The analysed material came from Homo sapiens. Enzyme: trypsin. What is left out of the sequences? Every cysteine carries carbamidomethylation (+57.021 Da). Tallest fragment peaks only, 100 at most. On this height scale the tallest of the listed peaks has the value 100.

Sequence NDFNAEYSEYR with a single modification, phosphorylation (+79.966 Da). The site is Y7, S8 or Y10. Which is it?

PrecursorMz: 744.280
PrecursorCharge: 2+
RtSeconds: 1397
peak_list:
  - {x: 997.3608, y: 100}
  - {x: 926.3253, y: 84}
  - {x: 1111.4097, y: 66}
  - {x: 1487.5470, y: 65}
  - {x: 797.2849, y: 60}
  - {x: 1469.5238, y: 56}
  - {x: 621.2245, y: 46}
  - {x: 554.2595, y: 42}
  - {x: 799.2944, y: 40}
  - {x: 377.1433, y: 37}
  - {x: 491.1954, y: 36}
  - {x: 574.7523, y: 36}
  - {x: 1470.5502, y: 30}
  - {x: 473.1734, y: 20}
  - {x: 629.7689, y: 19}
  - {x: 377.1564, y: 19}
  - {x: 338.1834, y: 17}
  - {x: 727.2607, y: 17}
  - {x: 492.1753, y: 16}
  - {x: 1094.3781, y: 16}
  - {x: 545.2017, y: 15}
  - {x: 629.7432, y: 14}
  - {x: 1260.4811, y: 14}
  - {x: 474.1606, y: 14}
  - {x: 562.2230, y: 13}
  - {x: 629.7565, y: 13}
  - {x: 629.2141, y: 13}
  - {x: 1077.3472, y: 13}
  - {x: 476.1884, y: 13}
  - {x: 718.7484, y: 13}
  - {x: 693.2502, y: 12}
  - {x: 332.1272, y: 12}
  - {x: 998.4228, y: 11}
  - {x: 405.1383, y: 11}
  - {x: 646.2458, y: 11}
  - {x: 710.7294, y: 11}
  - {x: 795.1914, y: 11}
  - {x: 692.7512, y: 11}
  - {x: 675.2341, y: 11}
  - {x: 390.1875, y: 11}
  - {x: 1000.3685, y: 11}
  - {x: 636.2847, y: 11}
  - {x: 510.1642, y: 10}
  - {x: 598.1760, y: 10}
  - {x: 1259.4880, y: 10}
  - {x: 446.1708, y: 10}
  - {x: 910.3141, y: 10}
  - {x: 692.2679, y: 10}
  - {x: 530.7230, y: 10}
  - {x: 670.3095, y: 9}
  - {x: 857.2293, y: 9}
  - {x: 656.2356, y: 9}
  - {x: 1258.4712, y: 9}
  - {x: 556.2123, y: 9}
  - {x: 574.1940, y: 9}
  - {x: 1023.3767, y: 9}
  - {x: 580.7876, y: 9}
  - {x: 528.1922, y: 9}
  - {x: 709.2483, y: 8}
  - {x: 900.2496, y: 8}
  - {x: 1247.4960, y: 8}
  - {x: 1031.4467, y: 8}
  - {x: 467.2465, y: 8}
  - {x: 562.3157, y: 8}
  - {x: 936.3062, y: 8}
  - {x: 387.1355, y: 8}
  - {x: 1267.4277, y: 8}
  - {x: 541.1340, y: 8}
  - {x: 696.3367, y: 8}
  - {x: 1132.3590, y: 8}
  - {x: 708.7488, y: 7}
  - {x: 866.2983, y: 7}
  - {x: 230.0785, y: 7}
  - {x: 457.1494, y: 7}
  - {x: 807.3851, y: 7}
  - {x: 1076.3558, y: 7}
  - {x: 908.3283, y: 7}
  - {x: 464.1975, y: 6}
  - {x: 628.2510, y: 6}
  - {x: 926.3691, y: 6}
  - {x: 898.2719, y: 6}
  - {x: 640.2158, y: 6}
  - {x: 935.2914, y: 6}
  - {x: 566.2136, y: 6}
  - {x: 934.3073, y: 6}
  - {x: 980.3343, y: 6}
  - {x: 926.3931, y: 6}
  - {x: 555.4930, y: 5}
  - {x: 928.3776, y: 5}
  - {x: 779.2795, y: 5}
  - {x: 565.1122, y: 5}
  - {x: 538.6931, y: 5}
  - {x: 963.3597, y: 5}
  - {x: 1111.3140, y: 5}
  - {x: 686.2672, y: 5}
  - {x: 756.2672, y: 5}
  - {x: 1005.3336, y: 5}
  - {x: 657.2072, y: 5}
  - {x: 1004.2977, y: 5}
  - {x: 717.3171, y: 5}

Y7 carries the modification: NDFNAEY(ph)SEYR. Judged by y4 at 554.2595 and b7 at 934.3073, the fit is to Y7 and not to S8. Modification at Y7 explains y2 at 338.1834, y4 at 554.2595 and b7 at 934.3073; modification at Y10 does not.

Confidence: secure
Marked peaks:
y2 +YR 338.18
y4 +SE 554.26
y5 +Y(ph) 797.28
y6 +E 926.33
y7 +A 997.36
y8 +N 1111.41
y8++ 556.21
y9 +F 1258.47
y9++ 629.74
b2 +ND 230.08
b3 +F 377.14
b4 +N 491.20
b5 +A 562.22
b7 +EY(ph) 934.31
y5-H2O 779.28
y6-H2O 908.33
y7-NH3 980.33
y8-NH3 1094.38
y9-NH3++ 621.22
b4-H2O 473.17
b4-NH3 474.16
b5-NH3 545.20
b8-NH3 1004.30
b9-H2O 1132.36
precursor 1487.55